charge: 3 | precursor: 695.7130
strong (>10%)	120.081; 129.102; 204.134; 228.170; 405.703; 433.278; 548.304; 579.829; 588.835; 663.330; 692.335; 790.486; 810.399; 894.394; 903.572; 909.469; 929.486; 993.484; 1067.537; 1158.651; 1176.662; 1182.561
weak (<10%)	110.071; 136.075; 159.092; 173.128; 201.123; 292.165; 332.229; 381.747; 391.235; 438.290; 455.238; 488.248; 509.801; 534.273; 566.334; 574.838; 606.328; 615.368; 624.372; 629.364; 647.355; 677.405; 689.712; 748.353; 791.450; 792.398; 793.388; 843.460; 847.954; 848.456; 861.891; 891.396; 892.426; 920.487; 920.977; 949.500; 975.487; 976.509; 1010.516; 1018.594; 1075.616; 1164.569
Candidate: VKYKGTLLDGTVFDDTKGK [0.99]
Molecular formula: C94H153N23O30 | Precursor error: +0.9 ppm | Backbone bonds with an ion: 14 of 18 | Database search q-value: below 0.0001 | Protein: Peptidyl-prolyl cis-trans isomerase (Amuc_1282, B2URM2) | Observed mass: 2084.117 Da
Peak annotations:
y2 204.13
y3 332.23
y4 433.28
y5 548.30
y6 663.33
y7 810.40
y7^2+ 405.70
y8 909.47
y8^2+ 455.24
y9 1010.52
y10 1067.54
y10^2+ 534.27
y11 1182.56
y16^2+ 847.95
y17^2+ 929.49
b2 228.17
b3 391.24
b6 677.41
b7 790.49
b8 903.57
b9 1018.59
b9^2+ 509.80
b10 1075.62
b11 1176.66
b11^2+ 588.84
y1-18 129.10
y9-17 993.48
y17-18^2+ 920.49
y17-17^2+ 920.98
b11-18 1158.65
b11-18^2+ 579.83
b12-18^2+ 629.36
parent-18^3+ 689.71
TV-28 internal 173.13
TV internal 201.12
KY internal 292.17
immonium F 120.08
immonium Y 136.08
y16^2+ 13C 848.46

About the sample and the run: Sample source (organism): Akkermansia muciniphila ATCC BAA-835. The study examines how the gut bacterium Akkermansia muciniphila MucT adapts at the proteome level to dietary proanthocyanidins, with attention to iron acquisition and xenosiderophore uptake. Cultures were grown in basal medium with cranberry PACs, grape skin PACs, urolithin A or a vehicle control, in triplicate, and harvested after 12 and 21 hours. The sample: strain: MucT (ATCC BAA-835); material: cells; medium: basal medium; treatment: vehicle control; time: 12 h. The proteins had been digested by trypsin. The fragmentation method was HCD, and the measurements were made on Orbitrap Exploris 480.